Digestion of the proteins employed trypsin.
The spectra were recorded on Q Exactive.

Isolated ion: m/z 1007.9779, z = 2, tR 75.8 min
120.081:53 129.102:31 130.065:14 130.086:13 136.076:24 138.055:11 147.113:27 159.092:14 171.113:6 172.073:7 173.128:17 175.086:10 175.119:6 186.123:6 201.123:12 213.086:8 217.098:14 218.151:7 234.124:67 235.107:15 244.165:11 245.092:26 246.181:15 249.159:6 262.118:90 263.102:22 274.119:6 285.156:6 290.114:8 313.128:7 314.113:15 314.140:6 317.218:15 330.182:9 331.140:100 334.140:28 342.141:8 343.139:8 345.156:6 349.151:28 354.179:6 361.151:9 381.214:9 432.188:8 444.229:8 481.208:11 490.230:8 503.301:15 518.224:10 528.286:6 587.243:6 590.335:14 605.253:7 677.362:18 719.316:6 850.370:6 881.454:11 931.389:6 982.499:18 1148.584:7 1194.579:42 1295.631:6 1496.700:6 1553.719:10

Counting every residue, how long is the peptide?
Residue count: 20.

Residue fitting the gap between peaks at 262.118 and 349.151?
Here the gap is 87.033, a match for serine (S) with its residue mass of 87.032.

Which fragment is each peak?
147.113 = y_1 +K, 246.181 = y_2 +V, 317.218 = y_3 +A, 503.301 = y_4 +W, 590.335 = y_5 +S, 677.362 = y_6 +S, 881.454 = y_8 +GF, 982.499 = y_9 +T, 1194.579 = y_11 +PD, 1295.631 = y_12 +T, 1496.700 = y_15 +GGS, 1553.719 = y_16 +G, 262.118 = b_2 +NF, 349.151 = b_3 +S, 129.102 = y_1-H2O, 130.086 = y_1-NH3, 245.092 = b_2-NH3, 331.140 = b_3-H2O, 444.229 = b_4-H2O, 234.124 = a_2, 171.113 = internal-LG, 172.073 = internal-GGG, 173.128 = internal-SL-CO, 201.123 = internal-SL, 213.086 = internal-PD, 217.098 = internal-FS-H2O, 235.107 = internal-FS, 274.119 = internal-SW, 285.156 = internal-LGGG, 343.139 = internal-SSW-H2O, 345.156 = internal-SWA, 361.151 = internal-SSW, 432.188 = internal-SSWA, 518.224 = internal-PDTGF, 605.253 = internal-PDTGFS, 120.081 = imm F, 159.092 = imm W

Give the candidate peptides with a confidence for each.
NFSLGGGSTPDTGFSSWAVK, probability 99%

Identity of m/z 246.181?
m/z 246.181 = y_2; the last 2 residues (VK), charge 1+.

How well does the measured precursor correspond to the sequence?
Computed m/z 1007.9789, giving -1.0 ppm error.